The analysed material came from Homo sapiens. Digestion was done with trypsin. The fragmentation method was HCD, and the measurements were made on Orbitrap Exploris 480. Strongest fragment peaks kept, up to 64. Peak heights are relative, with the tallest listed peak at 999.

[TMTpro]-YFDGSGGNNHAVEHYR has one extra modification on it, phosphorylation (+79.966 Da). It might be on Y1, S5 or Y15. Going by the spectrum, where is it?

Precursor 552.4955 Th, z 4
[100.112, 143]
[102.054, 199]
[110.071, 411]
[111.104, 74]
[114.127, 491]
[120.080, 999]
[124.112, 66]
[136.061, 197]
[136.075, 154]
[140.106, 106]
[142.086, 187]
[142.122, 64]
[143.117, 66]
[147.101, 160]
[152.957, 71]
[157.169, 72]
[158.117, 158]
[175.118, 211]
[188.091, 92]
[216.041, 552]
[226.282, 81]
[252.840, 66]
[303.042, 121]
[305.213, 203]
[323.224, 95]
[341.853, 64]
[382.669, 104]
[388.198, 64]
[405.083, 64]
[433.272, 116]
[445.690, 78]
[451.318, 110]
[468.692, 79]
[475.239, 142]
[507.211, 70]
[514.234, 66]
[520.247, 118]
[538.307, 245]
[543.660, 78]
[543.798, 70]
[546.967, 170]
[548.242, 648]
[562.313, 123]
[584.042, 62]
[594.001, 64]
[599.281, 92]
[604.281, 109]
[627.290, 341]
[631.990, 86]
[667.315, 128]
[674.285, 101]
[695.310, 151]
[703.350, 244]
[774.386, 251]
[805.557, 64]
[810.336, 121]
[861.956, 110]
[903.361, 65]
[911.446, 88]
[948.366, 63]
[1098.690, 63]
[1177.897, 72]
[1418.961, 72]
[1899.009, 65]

The site is Y1, and the peptide is written [TMTpro]-Y[Phospho]FDGSGGNNHAVEHYR. Placement on Y1 fits b2 at 695.310 and b3 at 810.336; placement on S5 does not. Modification at Y1 explains y11++ at 627.290, y5 at 703.350 and y6 at 774.386; modification at Y15 does not.

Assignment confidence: 99%
Marked peaks: 102.054 (Imm-E) | 110.071 (Imm-H) | 120.080 (Imm-F) | 136.075 (Imm-Y) | 175.118 (y1) | 216.041 (Imm-Y(ph)) | 305.213 (cleaved tag) | 475.239 (y3) | 520.247 (a1) | 548.242 (b1) | 604.281 (y4) | 627.290 (y11++) | 667.315 (a2) | 695.310 (b2) | 703.350 (y5) | 774.386 (y6) | 810.336 (b3) | 911.446 (y7)